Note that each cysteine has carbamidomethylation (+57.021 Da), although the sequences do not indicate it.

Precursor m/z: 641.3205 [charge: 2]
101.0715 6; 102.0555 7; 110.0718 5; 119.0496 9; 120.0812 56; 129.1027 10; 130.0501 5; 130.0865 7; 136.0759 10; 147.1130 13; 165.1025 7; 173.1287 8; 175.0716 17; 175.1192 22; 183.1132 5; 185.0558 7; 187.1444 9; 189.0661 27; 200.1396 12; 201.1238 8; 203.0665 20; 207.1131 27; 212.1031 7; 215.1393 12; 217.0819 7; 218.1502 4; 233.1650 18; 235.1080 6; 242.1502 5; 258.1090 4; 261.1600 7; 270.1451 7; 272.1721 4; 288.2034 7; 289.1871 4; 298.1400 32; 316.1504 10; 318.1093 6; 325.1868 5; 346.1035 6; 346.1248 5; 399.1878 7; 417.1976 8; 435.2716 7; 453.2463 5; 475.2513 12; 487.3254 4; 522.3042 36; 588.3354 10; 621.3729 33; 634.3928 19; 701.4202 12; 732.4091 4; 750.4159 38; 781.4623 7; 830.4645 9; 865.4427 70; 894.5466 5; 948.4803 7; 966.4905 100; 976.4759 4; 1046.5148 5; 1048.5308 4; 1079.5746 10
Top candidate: DSLTDEVSFLR
Match probability: 0.99
Mods: none
Monoisotopic mass: 1280.6248 Da
Precursor error: +1.2 ppm
Explained intensity: 70%
Protein: Keratin, type II cytoskeletal 2 oral (KRT76, Q01546)
Location: 309-319
Neutral mass: 1280.626 Da
Annotation:
- 175.12: y1 +R
- 288.20: y2 +L
- 435.27: y3 +F
- 522.30: y4 +S
- 621.37: y5 +V
- 750.42: y6 +E
- 865.44: y7 +D
- 966.49: y8 +T
- 1079.57: y9 +L
- 203.07: b2 +DS
- 316.15: b3 +L
- 417.20: b4 +T
- 732.41: y6-H2O
- 948.48: y8-H2O
- 185.06: b2-H2O
- 298.14: b3-H2O
- 399.19: b4-H2O
- 175.07: a2
- 173.13: internal SL-CO
- 183.11: internal SL-H2O
- 187.14: internal LT-CO
- 201.12: internal SL
- 207.11: internal SF-CO
- 215.14: internal LT
- 217.08: internal TD
- 233.17: internal FL-CO
- 235.11: internal SF
- 261.16: internal FL
- 346.12: internal TDE
- 102.06: imm. E
- 120.08: imm. F

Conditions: organism=Homo sapiens. Recorded for this sample: material: saliva; clinical group: healthy; fraction: 7. MS2 fragmentation method: HCD.